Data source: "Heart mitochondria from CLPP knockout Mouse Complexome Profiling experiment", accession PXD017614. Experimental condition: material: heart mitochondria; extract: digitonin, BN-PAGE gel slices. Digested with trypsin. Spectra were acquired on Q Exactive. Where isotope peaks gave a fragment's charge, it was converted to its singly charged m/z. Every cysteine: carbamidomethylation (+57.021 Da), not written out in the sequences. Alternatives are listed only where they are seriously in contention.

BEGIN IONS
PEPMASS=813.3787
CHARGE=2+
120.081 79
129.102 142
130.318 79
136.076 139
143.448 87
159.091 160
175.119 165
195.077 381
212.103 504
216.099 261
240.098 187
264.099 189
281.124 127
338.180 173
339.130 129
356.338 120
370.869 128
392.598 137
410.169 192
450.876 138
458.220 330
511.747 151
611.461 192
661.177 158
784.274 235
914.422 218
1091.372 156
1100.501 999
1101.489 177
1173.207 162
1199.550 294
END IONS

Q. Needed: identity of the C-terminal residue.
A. Arginine (R)

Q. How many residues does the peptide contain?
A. 12 residues in total.

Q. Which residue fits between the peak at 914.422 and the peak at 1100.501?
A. Between the peaks lies a gap of 186.079, matching tryptophan (W), for which the residue mass is 186.079.

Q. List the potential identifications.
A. NPSQVWEFYHYR (confidence 99%)

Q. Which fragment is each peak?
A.
F immonium: 120.081
Y immonium: 136.076
W immonium: 159.091
y1+: 175.119
b2-NH3+: 195.077
b2+: 212.103
internal SQ: 216.099
b3-H2O+: 281.124
y2+: 338.180
b4-NH3+: 410.169
y3-NH3+: 458.220
y6+: 914.422
y7+: 1100.501
y8+: 1199.550

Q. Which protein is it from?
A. NAD-dependent protein deacylase sirtuin-5, mitochondrial (Sirt5, Q8K2C6), residues 94 to 105.

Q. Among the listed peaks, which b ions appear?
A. b2.

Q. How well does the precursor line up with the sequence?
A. Referenced to the computed m/z of 813.3784, the error is +0.4 ppm.